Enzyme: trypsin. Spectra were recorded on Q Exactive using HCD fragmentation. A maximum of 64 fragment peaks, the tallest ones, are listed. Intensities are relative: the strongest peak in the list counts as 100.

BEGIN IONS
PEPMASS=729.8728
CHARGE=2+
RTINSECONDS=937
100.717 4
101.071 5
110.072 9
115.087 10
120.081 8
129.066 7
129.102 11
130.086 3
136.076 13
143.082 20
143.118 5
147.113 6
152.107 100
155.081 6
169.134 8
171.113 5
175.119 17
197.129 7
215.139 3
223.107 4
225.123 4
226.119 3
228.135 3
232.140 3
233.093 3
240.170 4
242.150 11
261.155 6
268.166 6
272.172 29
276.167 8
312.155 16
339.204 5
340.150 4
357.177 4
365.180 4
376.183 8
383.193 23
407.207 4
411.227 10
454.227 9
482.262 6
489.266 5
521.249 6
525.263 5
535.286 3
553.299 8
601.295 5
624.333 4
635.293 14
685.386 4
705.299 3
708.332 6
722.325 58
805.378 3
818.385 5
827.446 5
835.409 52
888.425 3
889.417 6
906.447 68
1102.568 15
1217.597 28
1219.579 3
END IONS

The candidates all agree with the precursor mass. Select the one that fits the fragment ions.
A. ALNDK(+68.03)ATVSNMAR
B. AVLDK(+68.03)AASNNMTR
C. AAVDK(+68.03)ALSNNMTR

C = AAVDK(+68.03)ALSNNMTR.

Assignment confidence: 99%
Fragment assignments:
a2	115.087
b2	143.082
int(AV-CO)	143.118
int(AV)	171.113
y1	175.119
int(K(+68.03)A-CO)	240.170
b3	242.150
int(K(+68.03)A)	268.166
y2	276.167
int(DK(+68.03))	312.155
b4	357.177
int(DK(+68.03)A)	383.193
y3	407.207
int(VDK(+68.03))	411.227
int(AVDK(+68.03))	482.262
y4	521.249
b5-H2O	535.286
b5	553.299
b6	624.333
y5	635.293
y6-NH3	705.299
y6	722.325
y7-NH3	818.385
y7	835.409
y8-NH3	889.417
y8	906.447
y9	1102.568
y10	1217.597